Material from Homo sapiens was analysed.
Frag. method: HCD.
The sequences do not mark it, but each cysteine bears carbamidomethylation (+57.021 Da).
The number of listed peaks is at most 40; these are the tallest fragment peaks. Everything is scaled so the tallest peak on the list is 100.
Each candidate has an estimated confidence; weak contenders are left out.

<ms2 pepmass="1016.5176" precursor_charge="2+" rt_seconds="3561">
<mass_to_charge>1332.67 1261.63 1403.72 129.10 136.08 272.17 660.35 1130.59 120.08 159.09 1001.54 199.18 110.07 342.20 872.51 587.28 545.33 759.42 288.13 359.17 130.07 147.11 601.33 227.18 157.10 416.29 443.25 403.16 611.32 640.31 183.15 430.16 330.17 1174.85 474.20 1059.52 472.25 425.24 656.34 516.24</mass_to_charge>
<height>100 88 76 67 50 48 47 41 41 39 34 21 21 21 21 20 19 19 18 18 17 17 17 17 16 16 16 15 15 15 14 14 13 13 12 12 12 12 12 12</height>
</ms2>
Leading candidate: ILDTWAAMEELVDEGLVK
How sure: confident, 99%
Intensity explained: 64%; Bonds covered: 13 of 17; Protein's organism: Homo sapiens; Measured neutral mass: 2031.021 Da
What each peak is:
147.11,y1 +K
416.29,y4 +GLV
545.33,y5 +E
660.35,y6 +D
759.42,y7 +V
872.51,y8 +L
1001.54,y9 +E
1130.59,y10 +E
1261.63,y11 +M
1332.67,y12 +A
227.18,b2 +IL
342.20,b3 +D
443.25,b4 +T
129.10,y1-H2O
425.24,b4-H2O
611.32,b5-H2O
199.18,a2
288.13,TW internal
330.17,LDT internal
359.17,TWA internal
403.16,DTW internal
474.20,DTWA internal
516.24,LDTW internal
159.09,immonium W